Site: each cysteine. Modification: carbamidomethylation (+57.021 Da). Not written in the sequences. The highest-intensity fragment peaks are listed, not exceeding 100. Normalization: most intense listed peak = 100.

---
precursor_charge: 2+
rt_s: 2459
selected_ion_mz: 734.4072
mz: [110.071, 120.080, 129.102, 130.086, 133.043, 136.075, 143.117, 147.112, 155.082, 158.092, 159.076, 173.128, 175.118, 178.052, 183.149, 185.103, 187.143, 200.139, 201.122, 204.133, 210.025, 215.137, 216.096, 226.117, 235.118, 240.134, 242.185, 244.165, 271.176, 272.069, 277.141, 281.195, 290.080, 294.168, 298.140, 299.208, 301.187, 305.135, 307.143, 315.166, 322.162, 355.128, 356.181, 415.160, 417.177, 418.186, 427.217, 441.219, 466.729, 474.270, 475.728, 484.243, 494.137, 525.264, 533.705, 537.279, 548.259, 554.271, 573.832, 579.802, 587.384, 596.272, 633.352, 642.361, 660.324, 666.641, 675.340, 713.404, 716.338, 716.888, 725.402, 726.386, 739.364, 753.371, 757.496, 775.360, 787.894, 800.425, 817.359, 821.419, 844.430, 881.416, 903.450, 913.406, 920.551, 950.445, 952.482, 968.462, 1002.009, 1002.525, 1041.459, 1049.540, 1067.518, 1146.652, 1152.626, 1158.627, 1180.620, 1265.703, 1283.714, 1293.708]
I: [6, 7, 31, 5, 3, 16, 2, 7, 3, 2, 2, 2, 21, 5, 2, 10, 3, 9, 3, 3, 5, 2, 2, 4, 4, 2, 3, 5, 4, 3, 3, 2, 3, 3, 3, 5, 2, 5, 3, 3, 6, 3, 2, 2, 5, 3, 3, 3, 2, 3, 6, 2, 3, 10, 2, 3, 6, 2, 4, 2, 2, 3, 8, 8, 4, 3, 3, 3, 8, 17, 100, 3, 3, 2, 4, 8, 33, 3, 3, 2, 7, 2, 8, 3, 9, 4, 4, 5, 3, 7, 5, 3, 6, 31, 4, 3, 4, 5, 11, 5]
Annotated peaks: parent-H2O^2 at 725.402, y10 at 1146.652, y1 at 175.118, imm. Y at 136.075, y11 at 1283.714, b1 at 185.103, b9-H2O^2 at 525.264, y8 at 920.551, y11-H2O^2 at 633.352, y11^2 at 642.361, b8-H2O^2 at 475.728, b9 at 1067.518, b4 at 548.259, b2 at 322.162, imm. H at 110.071, b2-NH3 at 305.135, b11 at 1293.708, y11-H2O at 1265.703, b8 at 968.462, y10^2 at 573.832, int HP at 235.118, b10 at 1180.620, y7 at 757.496, b8-H2O at 950.445, y2-NH3 at 271.176, a10 at 1152.626, b7^2 at 441.219, a2 at 294.168, b7 at 881.416, y1-NH3 at 158.092, y5 at 587.384
Candidate: (fo)-RHPEYAVSVLLR
Confidence in the match: 0.85
Runners-up: something else - 0.15
Molecular formula: C66H106N20O18
Calculated monoisotopic mass: 1466.7994 Da
Mass error: +0.3 ppm
Bonds covered: 9 of 11
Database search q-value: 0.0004
Protein: Albumin (ALB, P02769)
Position in protein: 360-371
Protein's organism: Bos taurus
Observed mass: 1466.800 Da
Stretches of unproven order: P3-E4, A6-V7

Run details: The sample originates from Mus musculus. The proteins had been digested by trypsin. Spectra were acquired by HCD fragmentation; the instrument was Orbitrap Eclipse.